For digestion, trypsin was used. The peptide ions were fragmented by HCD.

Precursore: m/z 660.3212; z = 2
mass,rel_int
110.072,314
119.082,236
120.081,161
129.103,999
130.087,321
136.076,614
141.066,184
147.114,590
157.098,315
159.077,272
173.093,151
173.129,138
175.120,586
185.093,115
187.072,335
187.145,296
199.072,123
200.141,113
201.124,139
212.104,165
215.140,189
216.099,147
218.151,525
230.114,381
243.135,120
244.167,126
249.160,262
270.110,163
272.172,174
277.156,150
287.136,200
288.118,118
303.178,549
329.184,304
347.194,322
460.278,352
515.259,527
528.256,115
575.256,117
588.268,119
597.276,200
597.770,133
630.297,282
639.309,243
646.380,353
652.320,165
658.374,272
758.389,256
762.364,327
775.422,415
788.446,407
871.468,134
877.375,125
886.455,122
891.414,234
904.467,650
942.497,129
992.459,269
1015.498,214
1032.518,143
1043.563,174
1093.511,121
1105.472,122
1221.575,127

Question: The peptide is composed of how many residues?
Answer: Residue count: 12.

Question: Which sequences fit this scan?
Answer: ADTQEESVLEAK
Conf.: 0.99

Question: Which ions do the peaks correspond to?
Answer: y1-H2O+ 129.103; y1-NH3+ 130.087; y1+ 147.114; a2+ 159.077; b2+ 187.072; y2-H2O+ 200.141; y2-NH3+ 201.124; y2+ 218.151; b3-H2O+ 270.110; b3+ 288.118; y3-H2O+ 329.184; y3+ 347.194; y4+ 460.278; y6+ 646.380; y7-NH3+ 758.389; y7+ 775.422; y8-H2O+ 886.455; y8+ 904.467; y9-NH3+ 1015.498; y9+ 1032.518
Further peaks fit a co-eluting peptide: VGATTETELEDR (2+), giving b2+ 157.098; y1+ 175.120; y6+ 762.364; y7+ 891.414; y8+ 992.459; y9+ 1093.511